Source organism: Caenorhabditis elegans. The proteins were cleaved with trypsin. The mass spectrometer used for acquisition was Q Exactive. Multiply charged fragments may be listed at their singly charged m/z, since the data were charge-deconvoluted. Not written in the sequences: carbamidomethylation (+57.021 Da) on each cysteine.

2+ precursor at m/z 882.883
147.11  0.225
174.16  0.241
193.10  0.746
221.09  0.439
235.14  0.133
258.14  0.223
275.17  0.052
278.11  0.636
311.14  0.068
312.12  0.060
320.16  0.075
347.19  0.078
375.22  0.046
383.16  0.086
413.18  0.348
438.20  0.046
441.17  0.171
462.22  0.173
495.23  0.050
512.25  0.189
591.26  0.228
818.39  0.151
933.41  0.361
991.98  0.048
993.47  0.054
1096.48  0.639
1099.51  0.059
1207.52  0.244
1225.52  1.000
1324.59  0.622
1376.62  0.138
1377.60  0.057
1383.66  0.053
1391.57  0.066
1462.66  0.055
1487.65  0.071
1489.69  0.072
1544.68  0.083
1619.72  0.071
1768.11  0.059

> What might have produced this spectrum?
GYGYVEYDNLEDAEK
Posterior probability: 99%

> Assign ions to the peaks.
147.11: y_1 +K
347.19: y_3 +AE
462.22: y_4 +D
591.26: y_5 +E
818.39: y_7 +NL
933.41: y_8 +D
1096.48: y_9 +Y
1225.52: y_10 +E
1324.59: y_11 +V
1487.65: y_12 +Y
1544.68: y_13 +G
221.09: b_2 +GY
278.11: b_3 +G
441.17: b_4 +Y
258.14: y_2-H2O
1207.52: y_10-H2O
193.10: a_2
413.18: a_4
320.16: int(GYV)

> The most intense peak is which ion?
The signal at m/z 1225.52 corresponds to y_10, namely the last 10 residues (EYDNLEDAEK), charge 1+.

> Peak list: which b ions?
b2, b3 and b4.

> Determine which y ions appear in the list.
y1, y3, y4, y5, y7, y8, y9, y10, y11, y12 and y13.